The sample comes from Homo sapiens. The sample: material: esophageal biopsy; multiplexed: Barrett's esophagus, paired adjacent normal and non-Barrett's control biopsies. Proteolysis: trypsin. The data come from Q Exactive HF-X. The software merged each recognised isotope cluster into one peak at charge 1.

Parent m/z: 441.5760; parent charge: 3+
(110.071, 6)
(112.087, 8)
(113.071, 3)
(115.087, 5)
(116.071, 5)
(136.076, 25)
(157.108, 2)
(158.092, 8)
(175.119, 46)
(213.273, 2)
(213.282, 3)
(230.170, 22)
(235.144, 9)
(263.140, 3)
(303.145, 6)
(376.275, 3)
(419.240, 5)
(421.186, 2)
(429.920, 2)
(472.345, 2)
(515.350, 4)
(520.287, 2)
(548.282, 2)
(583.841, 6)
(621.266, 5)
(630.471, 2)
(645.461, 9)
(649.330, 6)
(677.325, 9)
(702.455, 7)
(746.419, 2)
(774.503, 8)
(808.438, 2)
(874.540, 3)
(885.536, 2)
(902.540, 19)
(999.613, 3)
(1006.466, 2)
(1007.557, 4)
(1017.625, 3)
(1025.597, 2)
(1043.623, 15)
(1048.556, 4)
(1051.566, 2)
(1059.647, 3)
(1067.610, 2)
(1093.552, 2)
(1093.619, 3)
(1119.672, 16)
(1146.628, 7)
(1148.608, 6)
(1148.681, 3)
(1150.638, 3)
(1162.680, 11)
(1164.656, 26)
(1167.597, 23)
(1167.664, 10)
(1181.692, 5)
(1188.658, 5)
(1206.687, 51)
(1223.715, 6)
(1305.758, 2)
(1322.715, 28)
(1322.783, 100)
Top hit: [+229.1629]-K[+229.1629]DAEMDR
ID confidence: likely, 70%
Other possibilities: other (long shot, 30%)
Observed mass: 1321.706 Da
Ion assignments:
y1	175.119
p	1322.715
intact tag	230.170
b4	902.540
y1-17	158.092
imm R-17	112.087
b2	702.455
b6	1148.608
y5	621.266
a4	874.540
y3	421.186
y1-18	157.108